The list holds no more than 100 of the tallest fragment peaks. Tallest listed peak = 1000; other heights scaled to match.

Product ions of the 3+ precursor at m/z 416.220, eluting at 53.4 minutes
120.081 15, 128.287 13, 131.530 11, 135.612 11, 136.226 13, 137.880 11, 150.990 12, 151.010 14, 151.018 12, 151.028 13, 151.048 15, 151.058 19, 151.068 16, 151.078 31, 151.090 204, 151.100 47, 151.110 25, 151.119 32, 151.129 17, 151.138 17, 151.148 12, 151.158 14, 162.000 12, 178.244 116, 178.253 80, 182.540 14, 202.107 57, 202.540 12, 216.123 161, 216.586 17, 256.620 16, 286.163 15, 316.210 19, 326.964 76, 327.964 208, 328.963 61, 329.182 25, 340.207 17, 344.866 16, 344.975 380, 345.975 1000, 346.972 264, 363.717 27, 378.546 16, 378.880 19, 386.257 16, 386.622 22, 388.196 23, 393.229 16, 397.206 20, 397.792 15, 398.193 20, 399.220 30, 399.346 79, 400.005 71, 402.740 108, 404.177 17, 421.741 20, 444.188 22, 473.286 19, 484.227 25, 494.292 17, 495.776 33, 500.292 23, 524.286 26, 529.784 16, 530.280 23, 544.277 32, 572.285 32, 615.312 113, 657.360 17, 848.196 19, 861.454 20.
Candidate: QEFGKLFSKY
Certainty: 0.90
PTMs: none | Elemental formula: C60H87N13O16 | Monoisotopic mass: 1245.6394 Da | Matched intensity: 5% | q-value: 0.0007 | From protein: Protein MEMO1 (MEMO1, Q9Y316)
Peaks accounted for:
immonium F	120.081
y5(2+)	329.182
y6(2+)	393.229
y3	397.206
y7(2+)	421.741
b4-H2O	444.188
b9-H2O(2+)	524.286
y4	544.277
b5-H2O	572.285
y5	657.360

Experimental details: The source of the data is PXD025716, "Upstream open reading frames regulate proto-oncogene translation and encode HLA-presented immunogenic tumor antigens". Species of origin: Homo sapiens. The experiment did not involve protease digestion of the sample. Acquired with CID fragmentation.